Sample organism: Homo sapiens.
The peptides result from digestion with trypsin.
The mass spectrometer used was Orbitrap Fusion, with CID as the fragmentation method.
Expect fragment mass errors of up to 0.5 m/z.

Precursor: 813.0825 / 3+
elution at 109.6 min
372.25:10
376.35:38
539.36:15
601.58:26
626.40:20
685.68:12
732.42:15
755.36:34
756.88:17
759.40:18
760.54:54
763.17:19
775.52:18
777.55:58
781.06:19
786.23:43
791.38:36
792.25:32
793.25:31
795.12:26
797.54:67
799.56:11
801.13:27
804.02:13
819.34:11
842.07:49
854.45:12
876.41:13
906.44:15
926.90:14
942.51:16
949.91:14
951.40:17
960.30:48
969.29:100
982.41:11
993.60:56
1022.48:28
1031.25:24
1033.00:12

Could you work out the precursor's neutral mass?
A neutral mass of 2436.226 Da follows from (m/z − 1.00728) × 3.

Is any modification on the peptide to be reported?
Yes: a TMT 6/10/11-plex tag on the N-terminus, carbamidomethylation on C10 and a TMT 6/10/11-plex tag on K17.

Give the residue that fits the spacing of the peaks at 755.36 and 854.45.
Subtraction gives 99.09, which matches the residue mass of valine (V) (99.07).

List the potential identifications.
* (tmt)-TDSFLTVSSC(cam)QQVESYK(tmt) - confident

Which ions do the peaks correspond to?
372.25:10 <unknown>
376.35:38 <y1>
539.36:15 <y2>
601.58:26 <unknown>
626.40:20 <y3>
685.68:12 <unknown>
732.42:15 <unknown>
755.36:34 <y4>
756.88:17 <unknown>
759.40:18 <unknown>
760.54:54 <unknown>
763.17:19 <unknown>
775.52:18 <b5-H2O>
777.55:58 <unknown>
781.06:19 <unknown>
786.23:43 <unknown>
791.38:36 <unknown>
792.25:32 <unknown>
793.25:31 <unknown>
795.12:26 <unknown>
797.54:67 <unknown>
799.56:11 <unknown>
801.13:27 <unknown>
804.02:13 <unknown>
819.34:11 <unknown>
842.07:49 <b13^2>
854.45:12 <y5>
876.41:13 <b6-H2O>
906.44:15 <b14^2>
926.90:14 <unknown>
942.51:16 <unknown>
949.91:14 <b15^2>
951.40:17 <unknown>
960.30:48 <unknown>
969.29:100 <unknown>
982.41:11 <y6>
993.60:56 <b7>
1022.48:28 <b16-H2O^2>
1031.25:24 <unknown>
1033.00:12 <unknown>